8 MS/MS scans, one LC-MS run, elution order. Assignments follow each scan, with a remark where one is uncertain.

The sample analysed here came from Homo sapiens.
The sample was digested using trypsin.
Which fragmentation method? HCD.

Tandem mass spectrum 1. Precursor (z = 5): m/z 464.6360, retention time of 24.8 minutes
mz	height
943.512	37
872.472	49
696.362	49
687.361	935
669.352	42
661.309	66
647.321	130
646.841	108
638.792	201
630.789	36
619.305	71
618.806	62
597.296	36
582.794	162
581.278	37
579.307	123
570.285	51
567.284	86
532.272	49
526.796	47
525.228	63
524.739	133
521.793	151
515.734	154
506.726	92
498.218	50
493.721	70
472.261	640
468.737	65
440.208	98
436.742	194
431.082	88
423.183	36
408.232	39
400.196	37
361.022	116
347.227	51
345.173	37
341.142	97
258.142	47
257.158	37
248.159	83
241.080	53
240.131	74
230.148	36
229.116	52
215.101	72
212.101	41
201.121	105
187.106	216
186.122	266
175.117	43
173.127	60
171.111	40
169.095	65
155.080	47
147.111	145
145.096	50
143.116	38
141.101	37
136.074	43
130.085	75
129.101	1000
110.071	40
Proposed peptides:
#1 KESKEEETSIDVAGKPNEVTK with an M+1 precursor - 90%
Bonds covered: 12 of 20
Source protein: Monocarboxylate transporter 1 (SLC16A1, P53985)
Neutral mass: 2318.144 Da (M+1 peak)
Labelled peaks: 129.101 (y(1)-H2O), 687.361 (y(6)), 472.261 (y(9)^2), 186.122 (int(GK)), 187.106 (int(DV-CO)), 638.792 (b(11)^2), 436.742 (y(8)^2), 515.734 (b(9)-H2O^2), 521.793 (y(10)^2), 147.111 (y(1)), 524.739 (b(9)^2), 579.307 (y(11)^2), 201.121 (int(SI)), 440.208 (int(PNEV)), 341.142 (int(PNE)), 248.159 (y(2)), 130.085 (y(1)-NH3), 240.131 (b(2)-H2O), 215.101 (int(DV)), 173.127 (int(SI-CO)), 229.116 (int(ID)), 347.227 (y(3)), 872.472 (y(8)), 258.142 (b(2)), 669.352 (y(6)-H2O), 212.101 (int(PN)), 171.111 (int(VA)), 408.232 (y(7)^2), 143.116 (int(VA-CO)), 257.158 (int(AGK)), 345.173 (b(3)), 581.278 (b(10)^2), 943.512 (y(9)), 230.148 (a(2))

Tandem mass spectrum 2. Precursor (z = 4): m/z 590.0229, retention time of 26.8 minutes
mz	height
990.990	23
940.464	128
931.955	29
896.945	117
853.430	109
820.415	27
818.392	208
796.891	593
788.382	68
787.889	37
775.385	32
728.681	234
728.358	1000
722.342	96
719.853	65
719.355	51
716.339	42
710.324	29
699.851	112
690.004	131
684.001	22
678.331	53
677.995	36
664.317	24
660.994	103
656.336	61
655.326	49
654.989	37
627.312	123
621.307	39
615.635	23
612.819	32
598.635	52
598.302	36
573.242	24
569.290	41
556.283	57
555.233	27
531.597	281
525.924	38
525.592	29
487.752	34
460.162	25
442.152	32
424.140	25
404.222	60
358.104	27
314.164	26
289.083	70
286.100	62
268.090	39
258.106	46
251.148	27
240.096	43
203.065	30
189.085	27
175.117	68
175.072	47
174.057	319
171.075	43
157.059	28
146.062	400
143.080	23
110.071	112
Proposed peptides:
#1 (+43.01)-MDSTSSLHGSSLHRPSTEQTR - 99%
Mass error: -8.5 ppm
Bonds covered: 15 of 20
Source protein: Protein FAM131B (FAM131B, Q86XD5)
Neutral mass: 2356.062 Da
Labelled peaks: 728.358 (y(13)^2), 796.891 (y(14)^2), 531.597 (y(14)^3), 818.392 (y(7)), 690.004 (y(19)^3), 940.464 (y(17)^2), 627.312 (y(17)^3), 896.945 (y(16)^2), 110.071 (immonium H), 699.851 (y(12)^2), 853.430 (y(15)^2), 660.994 (y(18)^3), 788.382 (y(14)-NH3^2), 175.117 (y(1)), 719.853 (y(13)-NH3^2), 656.336 (y(11)^2), 404.222 (y(3)), 556.283 (y(9)^2), 598.635 (y(16)^3 M+1), 719.355 (y(13)-H2O^2), 175.072 (int(SS)), 258.106 (int(EQ)), 171.075 (int(ST-H2O)), 240.096 (int(EQ-H2O)), 569.290 (y(15)^3), 787.889 (y(14)-H2O^2), 598.302 (y(16)^3), 487.752 (y(8)^2), 612.819 (y(10)^2), 203.065 (int(DS)), 931.955 (y(17)-NH3^2), 157.059 (int(SS-H2O)), 189.085 (int(ST)), 251.148 (int(LH)), 990.990 (y(18)^2)

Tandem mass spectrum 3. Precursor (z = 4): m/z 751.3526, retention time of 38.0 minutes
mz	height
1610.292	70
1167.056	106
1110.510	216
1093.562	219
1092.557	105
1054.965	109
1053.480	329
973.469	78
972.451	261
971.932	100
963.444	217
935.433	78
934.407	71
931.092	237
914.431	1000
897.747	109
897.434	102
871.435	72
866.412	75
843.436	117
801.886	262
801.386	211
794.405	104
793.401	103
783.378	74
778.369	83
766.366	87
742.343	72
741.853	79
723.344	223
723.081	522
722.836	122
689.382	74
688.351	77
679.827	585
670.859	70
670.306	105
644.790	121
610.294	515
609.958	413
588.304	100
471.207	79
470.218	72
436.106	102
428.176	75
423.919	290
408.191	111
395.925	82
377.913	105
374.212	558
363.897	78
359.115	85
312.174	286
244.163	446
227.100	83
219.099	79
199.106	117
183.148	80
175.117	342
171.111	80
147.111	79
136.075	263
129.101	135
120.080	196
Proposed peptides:
#1 IPTNDELLYDPEKDNRDQAWVDAQR with an M+1 precursor - 75%
#2 IPTN(+0.98)DELLYDPEKDNRDQAWVDAQR - 15%
Deamidation and a 13C precursor both add about 1 Da.
Source protein: E2F-associated phosphoprotein (EAPP, Q56P03)
Neutral mass: 3001.381 Da (M+1 peak)
Labelled peaks for the first candidate: 914.431 (y(15)^2), 679.827 (y(11)^2), 374.212 (y(3)), 723.081 (y(24)^4 M+1), 610.294 (y(15)^3 M+1), 609.958 (y(15)^3), 175.117 (y(1)), 1053.480 (y(17)^2), 136.075 (immonium Y), 801.886 (y(13)^2 M+1), 931.092 (y(23)^3), 963.444 (y(24)^3), 801.386 (y(13)^2), 722.836 (y(24)^4), 199.106 (int(PT)), 670.306 (b(6)), 588.304 (y(5)), 971.932 (y(16)^2), 359.115 (int(NDE)), 227.100 (int(PE)), 183.148 (a(2)), 171.111 (int(PT-CO)), 973.469 (y(8)), 428.176 (int(PTND)), 783.378 (b(7)), 470.218 (int(DPEK))

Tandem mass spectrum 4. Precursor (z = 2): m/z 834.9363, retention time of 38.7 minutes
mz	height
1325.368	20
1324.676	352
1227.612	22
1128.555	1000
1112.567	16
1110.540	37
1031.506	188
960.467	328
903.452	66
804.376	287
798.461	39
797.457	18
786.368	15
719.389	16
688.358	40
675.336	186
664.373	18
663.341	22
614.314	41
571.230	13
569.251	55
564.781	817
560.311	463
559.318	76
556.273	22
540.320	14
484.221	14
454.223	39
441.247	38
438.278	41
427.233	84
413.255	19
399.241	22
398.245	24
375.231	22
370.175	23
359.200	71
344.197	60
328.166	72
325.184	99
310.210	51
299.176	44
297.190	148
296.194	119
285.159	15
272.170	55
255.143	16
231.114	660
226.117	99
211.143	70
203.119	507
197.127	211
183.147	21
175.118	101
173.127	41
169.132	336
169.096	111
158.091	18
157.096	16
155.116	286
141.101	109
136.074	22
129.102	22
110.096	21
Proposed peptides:
#1 VMIPVPAGVEDGQTVR with an M+1 precursor - 90%
Bonds covered: 12 of 15
Source protein: DnaJ homolog subfamily A member 3, mitochondrial (DNAJA3, Q96EY1)
Neutral mass: 1667.858 Da (M+1 peak)
Labelled peaks: 1128.555 (y(11)), 564.781 (y(11)^2), 231.114 (b(2)), 203.119 (a(2)), 560.311 (y(5)), 1324.676 (y(13)), 169.132 (int(PV-CO)), 960.467 (y(9)), 804.376 (y(7)), 197.127 (int(PV)), 1031.506 (y(10)), 675.336 (y(6)), 169.096 (int(PA)), 141.101 (int(PA-CO)), 175.118 (y(1)), 325.184 (int(VPAG)), 226.117 (int(PAG)), 211.143 (int(IP)), 903.452 (y(8)), 344.197 (b(3)), 569.251 (int(PAGVED)), 310.210 (int(IPV)), 614.314 (y(12)^2), 454.223 (int(PAGVE)), 441.247 (b(4)), 1110.540 (y(11)-H2O), 556.273 (y(11)-NH3^2), 375.231 (y(3)), 129.102 (int(GV-CO)), 1227.612 (y(12)), 183.147 (int(IP-CO)), 413.255 (a(4)), 158.091 (y(1)-NH3), 157.096 (int(GV)), 719.389 (y(14)^2), 786.368 (y(7)-H2O), 540.320 (b(5))

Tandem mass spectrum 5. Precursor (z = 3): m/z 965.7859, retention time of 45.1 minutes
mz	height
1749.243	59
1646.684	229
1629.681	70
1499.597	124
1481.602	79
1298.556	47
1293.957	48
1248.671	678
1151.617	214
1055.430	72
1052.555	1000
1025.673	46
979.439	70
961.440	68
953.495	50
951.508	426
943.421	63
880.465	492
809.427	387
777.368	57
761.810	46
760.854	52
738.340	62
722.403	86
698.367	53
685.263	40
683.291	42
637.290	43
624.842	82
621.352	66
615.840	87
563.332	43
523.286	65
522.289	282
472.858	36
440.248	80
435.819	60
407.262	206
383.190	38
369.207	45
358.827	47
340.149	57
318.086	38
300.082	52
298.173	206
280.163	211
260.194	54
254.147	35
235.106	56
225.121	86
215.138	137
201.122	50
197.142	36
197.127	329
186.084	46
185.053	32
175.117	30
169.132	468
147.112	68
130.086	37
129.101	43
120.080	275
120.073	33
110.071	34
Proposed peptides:
#1 ELDAAHTGTTGQDSDFPVTAASTVDFLK with an M+1 precursor - 90%
Bonds covered: 15 of 27
Source protein: Protein PRR14L (PRR14L, Q5THK1)
Neutral mass: 2894.336 Da (M+1 peak)
Labelled peaks: 1052.555 (y(10)), 1248.671 (y(12)), 880.465 (y(8)), 169.132 (int(PV-CO)), 951.508 (y(9)), 809.427 (y(7)), 197.127 (int(PV)), 522.289 (y(4)), 120.080 (immonium F), 1646.684 (b(16)), 1151.617 (y(11)), 280.163 (int(PVT-H2O)), 407.262 (y(3)), 298.173 (int(PVT)), 215.138 (a(2)), 1499.597 (b(15)), 615.840 (y(12)-H2O^2), 225.121 (b(2)-H2O), 722.403 (y(6)), 624.842 (y(12)^2), 440.248 (int(PVTAA)), 1481.602 (b(15)-H2O), 979.439 (b(10)-H2O), 1629.681 (b(16)-NH3), 147.112 (y(1)), 621.352 (y(5)), 738.340 (b(7)), 340.149 (b(3)-H2O), 260.194 (y(2)), 698.367 (y(13)^2), 201.122 (int(VT)), 186.084 (int(GQ)), 369.207 (int(PVTA)), 129.101 (y(1)-H2O), 637.290 (b(6)), 130.086 (y(1)-NH3), 110.071 (immonium H)

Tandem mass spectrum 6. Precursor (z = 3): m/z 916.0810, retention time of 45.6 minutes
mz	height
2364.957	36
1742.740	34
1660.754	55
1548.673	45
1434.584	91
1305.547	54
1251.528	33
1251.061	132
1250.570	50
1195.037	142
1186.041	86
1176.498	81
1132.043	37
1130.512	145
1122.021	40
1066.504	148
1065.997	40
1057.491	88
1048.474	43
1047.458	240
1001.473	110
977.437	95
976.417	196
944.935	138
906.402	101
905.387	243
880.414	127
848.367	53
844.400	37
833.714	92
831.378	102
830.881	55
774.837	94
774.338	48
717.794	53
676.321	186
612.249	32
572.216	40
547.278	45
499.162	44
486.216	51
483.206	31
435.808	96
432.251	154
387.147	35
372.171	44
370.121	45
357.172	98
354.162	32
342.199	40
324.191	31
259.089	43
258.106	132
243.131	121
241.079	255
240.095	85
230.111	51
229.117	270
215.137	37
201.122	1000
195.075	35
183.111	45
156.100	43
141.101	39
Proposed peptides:
#1 DIQEEELEVLLEEEAAGGDEDREK with an M+1 precursor - 90%
Bonds covered: 19 of 23
Source protein: Unconventional myosin-IXb (MYO9B, Q13459)
Neutral mass: 2745.221 Da (M+1 peak)
Labelled peaks: 201.122 (a(2)), 229.117 (b(2)), 241.079 (int(EE-H2O)), 905.387 (y(8)), 1047.458 (y(10)), 976.417 (y(9)), 676.321 (y(5)), 432.251 (y(3)), 1066.504 (y(19)^2 M+1), 1130.512 (y(20)^2), 1195.037 (y(21)^2), 944.935 (y(17)^2), 258.106 (int(QE)), 880.414 (y(16)^2), 243.131 (int(EL)), 1001.473 (y(18)^2), 831.378 (y(15)^2 M+1), 357.172 (b(3)), 774.837 (y(14)^2 M+1), 1434.584 (y(13)), 1057.491 (y(19)-NH3^2), 1186.041 (y(21)-H2O^2), 240.095 (int(QE-H2O)), 1176.498 (y(11)), 1660.754 (y(15)), 830.881 (y(15)^2), 1305.547 (y(12)), 848.367 (y(7)), 717.794 (y(13)^2), 230.111 (int(QE-CO)), 486.216 (b(4)), 774.338 (y(14)^2), 547.278 (y(4)), 372.171 (int(EEL)), 259.089 (int(EE)), 1065.997 (y(19)^2), 342.199 (int(LEV)), 215.137 (int(EL-CO)), 387.147 (int(QEE)), 354.162 (int(EEL-H2O)), 324.191 (int(LEV-H2O))

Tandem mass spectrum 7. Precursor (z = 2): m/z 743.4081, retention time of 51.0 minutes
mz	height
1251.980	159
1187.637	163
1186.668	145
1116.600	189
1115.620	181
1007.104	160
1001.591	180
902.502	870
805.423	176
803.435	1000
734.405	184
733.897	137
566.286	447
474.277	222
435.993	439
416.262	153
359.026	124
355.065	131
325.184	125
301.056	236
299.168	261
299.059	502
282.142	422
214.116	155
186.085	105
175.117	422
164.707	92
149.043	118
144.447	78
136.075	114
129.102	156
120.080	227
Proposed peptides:
#1 QGLANVVSLEWLR with an M+1 precursor - 70%
#2 QGLAN(+0.98)VVSLEWLR - 20%
Source protein: Ubiquitin-protein ligase E3C (UBE3C, Q15386)
Neutral mass: 1484.802 Da (M+1 peak)
Labelled peaks for the first candidate: 803.435 (y(6)), 902.502 (y(7)), 566.286 (b(6)-NH3), 175.117 (y(1)), 282.142 (b(3)-NH3), 299.168 (b(3)), 474.277 (y(3)), 734.405 (prec-NH3^2), 1115.620 (y(9)), 214.116 (int(NV)), 1186.668 (y(10)), 733.897 (prec-H2O^2), 186.085 (b(2))

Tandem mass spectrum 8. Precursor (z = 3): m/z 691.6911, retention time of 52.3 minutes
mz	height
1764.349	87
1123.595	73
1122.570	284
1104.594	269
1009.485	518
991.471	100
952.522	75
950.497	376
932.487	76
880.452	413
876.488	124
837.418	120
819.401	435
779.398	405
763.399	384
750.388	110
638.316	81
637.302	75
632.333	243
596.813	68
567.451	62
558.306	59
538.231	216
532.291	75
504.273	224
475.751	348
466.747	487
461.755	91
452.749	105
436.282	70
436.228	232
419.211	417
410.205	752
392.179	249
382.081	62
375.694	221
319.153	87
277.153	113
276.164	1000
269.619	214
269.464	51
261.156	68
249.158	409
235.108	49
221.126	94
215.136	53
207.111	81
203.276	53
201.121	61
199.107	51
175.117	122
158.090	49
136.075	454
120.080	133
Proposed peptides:
#1 HREDVLSLLETFQLDTR with an M+1 precursor - 90%
Bonds covered: 12 of 16
Source protein: Fanconi anemia group D2 protein (FANCD2, Q9BXW9)
Neutral mass: 2072.051 Da (M+1 peak)
Labelled peaks: 276.164 (y(2)), 410.205 (b(7)-H2O^2), 1009.485 (y(8)), 466.747 (b(8)-H2O^2), 819.401 (b(7)-H2O), 419.211 (b(7)^2), 880.452 (y(7)), 779.398 (y(6)), 950.497 (b(8)), 475.751 (b(8)^2), 1122.570 (y(9)), 632.333 (y(5)), 504.273 (y(4)), 375.694 (b(6)^2), 538.231 (b(4)), 269.619 (b(4)^2), 120.080 (immonium F), 175.117 (y(1)), 837.418 (b(7)), 750.388 (b(6)), 991.471 (y(8)-H2O), 319.153 (b(5)^2), 932.487 (b(8)-H2O), 532.291 (b(9)^2), 637.302 (b(5)), 596.813 (b(10)^2), 201.121 (int(LS)), 158.090 (y(1)-NH3)